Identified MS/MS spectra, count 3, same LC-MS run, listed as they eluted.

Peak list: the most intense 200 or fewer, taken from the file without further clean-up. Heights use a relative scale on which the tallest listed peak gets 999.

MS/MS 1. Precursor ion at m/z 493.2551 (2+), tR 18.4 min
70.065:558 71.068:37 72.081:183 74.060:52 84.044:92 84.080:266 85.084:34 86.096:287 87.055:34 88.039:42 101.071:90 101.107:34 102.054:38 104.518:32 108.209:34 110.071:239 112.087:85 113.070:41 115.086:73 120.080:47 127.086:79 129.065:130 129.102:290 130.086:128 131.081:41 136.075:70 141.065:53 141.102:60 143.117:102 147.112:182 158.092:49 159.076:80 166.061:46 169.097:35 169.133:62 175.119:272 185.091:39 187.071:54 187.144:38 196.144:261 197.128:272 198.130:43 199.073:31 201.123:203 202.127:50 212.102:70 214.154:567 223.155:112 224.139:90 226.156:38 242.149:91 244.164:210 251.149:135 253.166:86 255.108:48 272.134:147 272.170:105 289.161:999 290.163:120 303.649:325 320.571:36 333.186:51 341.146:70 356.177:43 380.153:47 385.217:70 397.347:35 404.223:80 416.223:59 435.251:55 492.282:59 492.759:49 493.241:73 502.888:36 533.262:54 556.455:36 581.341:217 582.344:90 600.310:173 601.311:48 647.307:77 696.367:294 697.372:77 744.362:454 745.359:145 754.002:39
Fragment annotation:
- 70.065: immonium P
- 71.068: immonium P isotope
- 84.044: immonium E-H2O
- 86.096: immonium L/I
- 87.055: immonium N
- 101.071: a1
- 102.054: immonium E
- 112.087: immonium R-NH3
- 158.092: y1-NH3
- 175.119: y1
- 214.154: a2
- 224.139: b2-H2O
- 242.149: b2
- 333.186: y3
- 341.146: internal PNE
- 404.223: y4
- 533.262: y5
- 647.307: y6
- 744.362: y7
- 745.359: y7 isotope
Matches: {"QIPNEASAR": "99%"}
Chemical formula: C40H68N14O15
Monoisotopic mass: 984.4989 Da

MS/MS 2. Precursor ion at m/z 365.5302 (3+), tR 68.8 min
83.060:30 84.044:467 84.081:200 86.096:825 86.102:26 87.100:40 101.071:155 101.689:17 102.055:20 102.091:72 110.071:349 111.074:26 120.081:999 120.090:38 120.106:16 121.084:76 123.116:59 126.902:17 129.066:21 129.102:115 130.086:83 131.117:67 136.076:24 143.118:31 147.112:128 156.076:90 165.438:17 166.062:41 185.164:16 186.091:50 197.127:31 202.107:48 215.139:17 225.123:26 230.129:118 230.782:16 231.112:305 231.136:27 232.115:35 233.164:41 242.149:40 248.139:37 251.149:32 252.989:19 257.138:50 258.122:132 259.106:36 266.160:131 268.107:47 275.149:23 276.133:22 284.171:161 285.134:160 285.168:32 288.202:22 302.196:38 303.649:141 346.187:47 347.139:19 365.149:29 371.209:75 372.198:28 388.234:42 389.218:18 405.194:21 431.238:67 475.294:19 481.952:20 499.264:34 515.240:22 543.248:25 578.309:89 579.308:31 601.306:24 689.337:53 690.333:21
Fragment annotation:
- 84.044: immonium Q-NH3
- 84.081: immonium K-NH3
- 86.096: immonium L/I
- 87.100: immonium L/I isotope
- 101.071: a1
- 110.071: immonium H
- 111.074: immonium H isotope
- 120.081: immonium F
- 121.084: immonium F isotope
- 129.102: y1-H2O
- 130.086: y1-NH3
- 147.112: y1
- 242.149: internal LQ
- 248.139: a2
- 257.138: internal FH-CO
- 258.122: b2-H2O
- 259.106: b2-NH3
- 266.160: y2-H2O
- 276.133: b2
- 284.171: y2
- 285.134: internal FH
- 371.209: b3-H2O
- 389.218: b3
- 431.238: y3
- 499.264: b4-H2O
- 578.309: y4
- 579.308: y4 isotope
- 689.337: y5-NH3
Matches: {"QFLQFFHK": "99%"}
Chemical formula: C55H75N13O11
Monoisotopic mass: 1093.5709 Da

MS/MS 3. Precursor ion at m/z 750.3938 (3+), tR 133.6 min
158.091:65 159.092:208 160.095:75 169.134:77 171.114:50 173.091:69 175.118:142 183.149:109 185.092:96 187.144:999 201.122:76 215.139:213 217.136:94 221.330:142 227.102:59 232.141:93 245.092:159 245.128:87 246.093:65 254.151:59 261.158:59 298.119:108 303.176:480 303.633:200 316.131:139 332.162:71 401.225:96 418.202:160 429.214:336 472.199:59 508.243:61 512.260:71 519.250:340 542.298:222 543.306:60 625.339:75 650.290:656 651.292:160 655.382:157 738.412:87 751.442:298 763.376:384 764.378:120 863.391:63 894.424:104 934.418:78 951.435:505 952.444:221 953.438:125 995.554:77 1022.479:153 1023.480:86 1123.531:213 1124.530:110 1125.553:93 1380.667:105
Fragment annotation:
- 158.091: y1-NH3
- 171.114: internal GL
- 173.091: internal TA
- 175.118: y1
- 185.092: internal PS
- 187.144: a2
- 201.122: internal LS
- 215.139: b2
- 232.141: y2
- 298.119: internal PSM-H2O
- 303.176: y3
- 316.131: internal PSM
- 332.162: internal SML
- 418.202: y4
- 429.214: internal LPSM
- 512.260: b5-H2O
- 519.250: y5
- 542.298: internal PSMLI
- 543.306: internal PSMLI isotope
- 625.339: b6-H2O
- 650.290: y6
- 651.292: y6 isotope
- 655.382: internal PSMLIL
- 738.412: b7-H2O
- 763.376: y7
- 764.378: y7 isotope
- 894.424: y8
- 934.418: y9-NH3
- 951.435: y9
- 952.444: y9 isotope
- 995.554: b10-H2O
- 1022.479: y10
- 1023.480: y10 isotope
- 1123.531: y11
- 1124.530: y11 isotope
- 1380.667: y14
Matches: {"TLPSMLILSGLTAGMLMTDAGR": "99%"}
Chemical formula: C96H169N25O30S3
Monoisotopic mass: 2248.1629 Da

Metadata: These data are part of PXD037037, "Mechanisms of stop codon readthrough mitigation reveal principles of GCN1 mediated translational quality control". Species in the dataset: Caenorhabditis elegans and Homo sapiens. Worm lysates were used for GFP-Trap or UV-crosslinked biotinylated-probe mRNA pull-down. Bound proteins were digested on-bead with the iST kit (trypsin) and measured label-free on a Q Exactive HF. The protease here was trypsin. Measured on Q Exactive HF (HCD).